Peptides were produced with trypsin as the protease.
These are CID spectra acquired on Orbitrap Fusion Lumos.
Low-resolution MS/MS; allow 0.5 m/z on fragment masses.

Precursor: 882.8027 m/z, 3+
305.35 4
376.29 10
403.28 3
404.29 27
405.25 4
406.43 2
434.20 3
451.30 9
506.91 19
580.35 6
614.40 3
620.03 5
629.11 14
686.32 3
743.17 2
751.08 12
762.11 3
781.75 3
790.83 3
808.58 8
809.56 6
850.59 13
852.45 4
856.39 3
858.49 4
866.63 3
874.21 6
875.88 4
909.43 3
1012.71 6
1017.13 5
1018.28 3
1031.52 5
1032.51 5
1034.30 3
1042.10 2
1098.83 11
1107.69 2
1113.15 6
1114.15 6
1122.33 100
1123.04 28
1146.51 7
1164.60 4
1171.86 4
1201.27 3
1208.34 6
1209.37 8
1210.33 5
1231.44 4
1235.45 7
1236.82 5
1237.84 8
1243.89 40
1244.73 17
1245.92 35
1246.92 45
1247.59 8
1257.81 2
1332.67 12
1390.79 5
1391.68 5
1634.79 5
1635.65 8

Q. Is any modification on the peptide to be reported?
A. Yes, it is modified: a TMTpro tag on the N-terminus, a TMTpro tag on K13 and a TMTpro tag on K15.

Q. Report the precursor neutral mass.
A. 2645.386 Da, calculated as (m/z − 1.00728) × 3.

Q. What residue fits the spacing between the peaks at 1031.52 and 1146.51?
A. Observed 114.99, residue mass 115.03, matched to aspartate (D).

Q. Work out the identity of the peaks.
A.
mz,ion
451.30,y1
580.35,y2
1012.71,y3
506.91,y3++
751.08,y7++
808.58,y8++
1017.13,y12++
1122.33,y14++
404.29,b1
614.40,b3
1031.52,b7
1146.51,b8
1390.79,b10
1634.79,b12
1034.30,b13++
1098.83,b14++
434.20,y1-NH3
376.29,a1
629.11,y5++ or b9-H2O++
405.25,b1 iso1

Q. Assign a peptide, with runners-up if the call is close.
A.
- [TMTpro]-VPLTSNDDEDEDK[TMTpro]EK[TMTpro], 0.99

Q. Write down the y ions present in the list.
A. y1, y2, y3, y7, y8, y12 and y14.

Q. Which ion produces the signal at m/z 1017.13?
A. That's y12++ at m/z 1017.13, in other words the last 12 residues (TSNDDEDEDKEK), charge 2+.